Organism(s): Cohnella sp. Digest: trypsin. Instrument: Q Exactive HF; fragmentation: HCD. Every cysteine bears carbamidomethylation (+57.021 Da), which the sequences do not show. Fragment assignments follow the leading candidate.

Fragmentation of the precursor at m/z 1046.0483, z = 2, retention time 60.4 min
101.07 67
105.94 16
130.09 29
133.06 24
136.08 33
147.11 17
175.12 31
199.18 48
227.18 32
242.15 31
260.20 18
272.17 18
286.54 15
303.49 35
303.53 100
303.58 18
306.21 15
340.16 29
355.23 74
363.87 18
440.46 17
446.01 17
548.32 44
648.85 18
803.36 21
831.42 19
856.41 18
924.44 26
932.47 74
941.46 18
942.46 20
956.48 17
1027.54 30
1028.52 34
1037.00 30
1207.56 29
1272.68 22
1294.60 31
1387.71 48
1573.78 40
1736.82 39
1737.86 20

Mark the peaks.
{"147.11": "y1", "260.20": "y2", "831.42": "y7", "932.47": "y8", "1272.68": "y11", "1387.71": "y12", "1573.78": "y13", "227.18": "b2", "355.23": "b3", "130.09": "y1-NH3", "1027.54": "y9-H2O", "924.44": "y15-NH3^2", "1028.52": "b8-H2O", "199.18": "a2", "242.15": "internal IQ", "101.07": "imm. Q", "136.08": "imm. Y"}

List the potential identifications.
IIQYWDNLLTDDNQVLK
Estimated confidence: almost certain, 99%

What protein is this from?
ABC transporter substrate-binding protein (KB449_22785, A0ABT6TLQ8, Cohnella hashimotonis), residues 386 to 402.

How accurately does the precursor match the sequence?
The expected m/z is 1046.0415, making the error +6.5 ppm.